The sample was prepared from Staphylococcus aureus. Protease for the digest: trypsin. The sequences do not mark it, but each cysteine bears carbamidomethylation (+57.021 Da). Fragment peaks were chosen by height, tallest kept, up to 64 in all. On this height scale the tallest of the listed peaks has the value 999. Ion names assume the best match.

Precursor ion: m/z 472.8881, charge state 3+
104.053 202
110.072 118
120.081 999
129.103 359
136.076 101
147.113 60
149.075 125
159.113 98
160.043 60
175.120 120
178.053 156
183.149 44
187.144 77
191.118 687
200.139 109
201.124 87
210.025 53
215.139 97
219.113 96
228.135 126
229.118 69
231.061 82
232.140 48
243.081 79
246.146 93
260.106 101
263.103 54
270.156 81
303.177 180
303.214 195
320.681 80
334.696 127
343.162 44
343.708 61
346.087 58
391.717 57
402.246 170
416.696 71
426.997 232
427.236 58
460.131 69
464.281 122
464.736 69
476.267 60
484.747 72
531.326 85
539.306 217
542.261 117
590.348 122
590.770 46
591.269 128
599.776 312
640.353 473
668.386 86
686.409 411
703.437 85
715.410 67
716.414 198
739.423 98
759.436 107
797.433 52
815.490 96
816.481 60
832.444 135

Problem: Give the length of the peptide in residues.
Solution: A total of 13 residues.

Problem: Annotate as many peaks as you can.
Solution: 110.072 (Imm-H) | 120.081 (Imm-F) | 175.120 (y1) | 191.118 (a2) | 201.124 (internal VT) | 219.113 (b2) | 228.135 (internal VAG) | 231.061 (internal DD) | 232.140 (y2) | 263.103 (internal FD) | 270.156 (y5 2+) | 303.177 (y3) | 320.681 (y6 2+) | 346.087 (internal DDD) | 402.246 (y4) | 427.236 (y8 2+) | 460.131 (internal DDDN) | 484.747 (y9 2+) | 539.306 (y5) | 542.261 (y10 2+) | 590.770 (y11-H2O 2+) | 591.269 (y11-NH3 2+) | 599.776 (y11 2+) | 640.353 (y6) | 739.423 (y7)

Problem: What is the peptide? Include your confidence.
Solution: AFDDDNVTHVAGR (99%)